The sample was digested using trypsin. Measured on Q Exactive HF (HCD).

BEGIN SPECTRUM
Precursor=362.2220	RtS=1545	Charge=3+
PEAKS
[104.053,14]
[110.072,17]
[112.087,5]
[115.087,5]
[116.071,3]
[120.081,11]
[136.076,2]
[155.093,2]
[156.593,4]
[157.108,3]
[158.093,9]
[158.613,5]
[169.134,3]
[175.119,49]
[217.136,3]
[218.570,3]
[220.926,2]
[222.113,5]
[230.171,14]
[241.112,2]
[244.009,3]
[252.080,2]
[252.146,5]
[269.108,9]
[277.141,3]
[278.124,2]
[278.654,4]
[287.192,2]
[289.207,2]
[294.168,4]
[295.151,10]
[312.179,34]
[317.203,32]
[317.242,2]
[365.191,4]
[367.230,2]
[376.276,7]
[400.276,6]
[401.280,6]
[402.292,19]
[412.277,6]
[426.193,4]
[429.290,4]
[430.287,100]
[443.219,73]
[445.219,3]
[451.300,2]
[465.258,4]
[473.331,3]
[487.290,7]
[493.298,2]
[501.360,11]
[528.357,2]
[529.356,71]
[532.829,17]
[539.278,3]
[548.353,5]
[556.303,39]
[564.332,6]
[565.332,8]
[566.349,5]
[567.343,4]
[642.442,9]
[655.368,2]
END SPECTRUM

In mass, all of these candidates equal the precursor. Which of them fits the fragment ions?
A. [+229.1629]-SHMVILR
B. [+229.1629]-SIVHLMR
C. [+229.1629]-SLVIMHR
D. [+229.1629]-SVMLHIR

Choose C, [+229.1629]-SLVIMHR. The number of matched b and y ions is 3 for A, 7 for B, 12 for C and 2 for D.

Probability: 0.99
Labelled peaks: y1 (175.119), y2 (312.179), y2++ (156.593), y3 (443.219), y3++ (222.113), y4 (556.303), y4++ (278.654), y5 (655.368), b1 (317.203), b2 (430.287), b3 (529.356), b4 (642.442), y1-H2O (157.108), y1-NH3 (158.093), y2-H2O (294.168), y2-NH3 (295.151), y3-NH3 (426.193), y4-NH3 (539.278), b2-H2O (412.277), a1 (289.207), a2 (402.292), a3 (501.360), int MH-CO (241.112), int MH (269.108), imm M (104.053), imm H (110.072), imm R-NH3 (112.087), intact tag (230.171)